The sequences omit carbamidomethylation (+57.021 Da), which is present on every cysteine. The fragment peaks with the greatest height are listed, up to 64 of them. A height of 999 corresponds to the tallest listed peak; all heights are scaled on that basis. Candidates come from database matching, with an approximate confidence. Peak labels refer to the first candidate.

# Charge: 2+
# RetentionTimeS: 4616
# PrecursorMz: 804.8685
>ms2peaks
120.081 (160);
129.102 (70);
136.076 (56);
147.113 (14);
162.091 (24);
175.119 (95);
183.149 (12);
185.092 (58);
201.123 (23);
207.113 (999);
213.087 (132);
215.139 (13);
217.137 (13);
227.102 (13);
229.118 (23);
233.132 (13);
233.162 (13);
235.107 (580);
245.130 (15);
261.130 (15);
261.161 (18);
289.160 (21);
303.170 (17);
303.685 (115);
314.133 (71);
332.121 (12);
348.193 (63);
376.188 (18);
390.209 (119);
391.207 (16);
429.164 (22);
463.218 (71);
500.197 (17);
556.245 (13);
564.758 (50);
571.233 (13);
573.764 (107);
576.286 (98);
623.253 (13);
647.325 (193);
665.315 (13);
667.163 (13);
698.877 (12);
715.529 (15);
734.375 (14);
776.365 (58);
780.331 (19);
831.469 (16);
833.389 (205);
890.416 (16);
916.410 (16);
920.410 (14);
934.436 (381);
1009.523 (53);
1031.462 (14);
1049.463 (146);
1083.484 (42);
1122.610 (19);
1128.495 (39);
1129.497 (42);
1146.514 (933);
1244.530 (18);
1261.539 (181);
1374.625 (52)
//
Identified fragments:
y1 175.119
y2 289.160
y3 390.209
y4 576.286
y5 647.325
y6 776.365
y7 833.389
y8 934.436
y9 1049.463
y10 1146.514
y10 2+ 573.764
y11 1261.539
y12 1374.625
b2 235.107
b3 348.193
b4 463.218
y10-H2O 1128.495
y10-NH3 1129.497
y10-H2O 2+ 564.758
a2 207.113
internal DP-CO 185.092
internal LD-CO 201.123
internal DP 213.087
internal LD 229.118
internal FL-CO 233.162
internal FL 261.161
internal PDT 314.133
internal FLD 376.188
internal DPDT 429.164
internal PDTGE 500.197
internal PDTGEA 571.233
imm F 120.081
Potential peptides:
* SFLDPDTGEAWTNR | almost certain
Mods: none
Calculated mass: 1607.7216 Da
Bond coverage: 12 of 13
Measured neutral mass: 1607.722 Da

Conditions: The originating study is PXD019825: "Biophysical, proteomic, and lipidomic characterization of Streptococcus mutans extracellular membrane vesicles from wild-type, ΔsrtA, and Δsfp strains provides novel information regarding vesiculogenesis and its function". In terms of species, the sample is from Streptococcus mutans serotype C. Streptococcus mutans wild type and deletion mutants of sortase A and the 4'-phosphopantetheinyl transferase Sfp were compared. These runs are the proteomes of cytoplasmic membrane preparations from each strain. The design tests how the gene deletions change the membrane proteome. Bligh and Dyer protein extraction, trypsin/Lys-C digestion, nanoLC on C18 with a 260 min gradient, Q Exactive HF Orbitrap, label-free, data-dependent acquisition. Sample conditions: material: cytoplasmic membrane; medium: Terleckyj defined medium; genotype: wild type. Protease for the digest: trypsin. Mass spectrometer: Q Exactive HF.